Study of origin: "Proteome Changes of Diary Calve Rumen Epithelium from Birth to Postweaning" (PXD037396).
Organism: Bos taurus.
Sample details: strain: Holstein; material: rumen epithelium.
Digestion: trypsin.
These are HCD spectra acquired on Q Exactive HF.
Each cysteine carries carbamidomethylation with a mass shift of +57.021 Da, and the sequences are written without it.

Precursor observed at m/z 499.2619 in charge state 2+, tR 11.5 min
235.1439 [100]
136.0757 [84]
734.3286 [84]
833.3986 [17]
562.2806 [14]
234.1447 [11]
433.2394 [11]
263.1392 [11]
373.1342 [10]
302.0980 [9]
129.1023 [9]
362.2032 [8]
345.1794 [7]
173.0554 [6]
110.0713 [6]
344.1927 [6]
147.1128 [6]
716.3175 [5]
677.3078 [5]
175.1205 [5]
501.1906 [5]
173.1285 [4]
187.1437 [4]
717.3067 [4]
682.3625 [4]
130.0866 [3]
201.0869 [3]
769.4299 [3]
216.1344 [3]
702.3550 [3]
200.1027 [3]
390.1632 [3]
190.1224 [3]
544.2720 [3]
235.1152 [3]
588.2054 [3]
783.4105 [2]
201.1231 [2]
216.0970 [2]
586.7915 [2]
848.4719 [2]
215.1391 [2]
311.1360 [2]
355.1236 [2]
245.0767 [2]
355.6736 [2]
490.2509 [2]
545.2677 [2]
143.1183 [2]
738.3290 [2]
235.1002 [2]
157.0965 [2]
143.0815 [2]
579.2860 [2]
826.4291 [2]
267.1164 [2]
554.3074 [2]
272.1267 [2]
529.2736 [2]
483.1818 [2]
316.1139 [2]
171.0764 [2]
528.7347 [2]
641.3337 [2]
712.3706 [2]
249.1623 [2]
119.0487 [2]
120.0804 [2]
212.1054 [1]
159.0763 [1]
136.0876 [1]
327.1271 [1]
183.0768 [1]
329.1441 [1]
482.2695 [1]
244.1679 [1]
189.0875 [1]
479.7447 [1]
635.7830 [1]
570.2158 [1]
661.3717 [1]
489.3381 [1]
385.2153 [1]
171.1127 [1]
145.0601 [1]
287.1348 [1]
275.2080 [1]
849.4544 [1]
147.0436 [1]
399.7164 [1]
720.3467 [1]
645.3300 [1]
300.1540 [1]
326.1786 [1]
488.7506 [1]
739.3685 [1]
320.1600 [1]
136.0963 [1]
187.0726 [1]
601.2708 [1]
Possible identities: {"AAGHQLCLK": "uncertain"}
Marked peaks: 833.40 -> b8-H2O; 129.10 -> y1-H2O; 110.07 -> H immonium; 147.11 -> y1; 130.09 -> y1-NH3; 200.10 -> b3; 738.33 -> b7; 143.08 -> b2; 661.37 -> y5; 399.72 -> y6^2+